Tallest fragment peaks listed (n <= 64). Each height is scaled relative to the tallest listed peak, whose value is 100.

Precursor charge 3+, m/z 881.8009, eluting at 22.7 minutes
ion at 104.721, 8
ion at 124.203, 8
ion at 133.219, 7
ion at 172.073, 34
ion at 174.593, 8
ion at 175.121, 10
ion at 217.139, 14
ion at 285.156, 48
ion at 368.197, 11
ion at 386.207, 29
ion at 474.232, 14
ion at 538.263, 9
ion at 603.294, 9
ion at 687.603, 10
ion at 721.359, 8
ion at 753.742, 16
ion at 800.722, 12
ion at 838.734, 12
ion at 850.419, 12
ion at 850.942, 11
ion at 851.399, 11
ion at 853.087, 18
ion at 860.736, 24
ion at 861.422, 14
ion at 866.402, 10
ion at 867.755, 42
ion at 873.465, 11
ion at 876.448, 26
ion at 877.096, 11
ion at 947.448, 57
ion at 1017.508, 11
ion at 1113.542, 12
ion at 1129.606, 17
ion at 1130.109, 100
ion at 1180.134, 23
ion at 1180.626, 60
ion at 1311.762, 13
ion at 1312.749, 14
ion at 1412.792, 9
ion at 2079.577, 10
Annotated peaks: b2 at 172.073; b3 at 285.156; b4-18 at 368.197; b4 at 386.207; y9^2 at 474.232; y7 at 721.359; y9 at 947.448; y20^2 at 1129.606; y21^2 at 1180.134; y21^2+i at 1180.626
Rank 1: NGITPQTIRKPVYEVPEATMAAEK
Posterior probability: 60%
Precursor neutral mass: 2642.381 Da

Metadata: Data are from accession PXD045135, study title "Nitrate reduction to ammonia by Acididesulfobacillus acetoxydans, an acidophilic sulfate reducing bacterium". Sample organism: Acididesulfobacillus acetoxydans. Experimental condition: strain: DSM 29876; material: cells; medium: anoxic basal medium with glycerol and yeast extract; time: mid-exponential phase; treatment: sulfate as electron acceptor (20 mM sulfate). Enzymatic digestion was performed using trypsin. Run on Orbitrap Exploris 480, fragmented with HCD.